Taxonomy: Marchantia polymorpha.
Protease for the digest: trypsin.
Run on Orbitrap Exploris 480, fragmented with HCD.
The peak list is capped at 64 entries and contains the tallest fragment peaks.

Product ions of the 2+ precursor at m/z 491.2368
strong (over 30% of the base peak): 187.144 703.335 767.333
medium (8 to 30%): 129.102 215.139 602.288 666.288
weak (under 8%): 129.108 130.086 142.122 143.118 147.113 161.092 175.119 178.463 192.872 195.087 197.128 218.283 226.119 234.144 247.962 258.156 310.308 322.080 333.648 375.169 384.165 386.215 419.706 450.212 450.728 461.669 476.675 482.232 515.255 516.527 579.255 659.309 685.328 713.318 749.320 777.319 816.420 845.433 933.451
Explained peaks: y1 +R 175.119, y3 +QM(+15.99) 450.212, y4 +E 579.255, y5 +S 666.288, y5²⁺ 333.648, y6 +T 767.333, b2 +TL 215.139, y2-CH4SO 258.156, y3-CH4SO 386.215, y4-CH4SO 515.255, y5-CH4SO 602.288, y6-CH4SO 703.335, y6-H2O 749.320, y6-H2O²⁺ 375.169, y7-CH4SO 816.420, b2-H2O 197.128, a2 187.144, prec-H2O²⁺ 482.232
Best hit: TLTSEQM(+15.99)R (98%)
Modified residues: oxidation on M7
Chemical formula: C38H68N12O16S
Calculated mass: 980.4597 Da
Explained intensity: 80%
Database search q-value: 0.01
Taxon: Marchantia polymorpha
Neutral mass: 980.459 Da
Residues whose order the peaks leave open: T1-L2, Q6-M7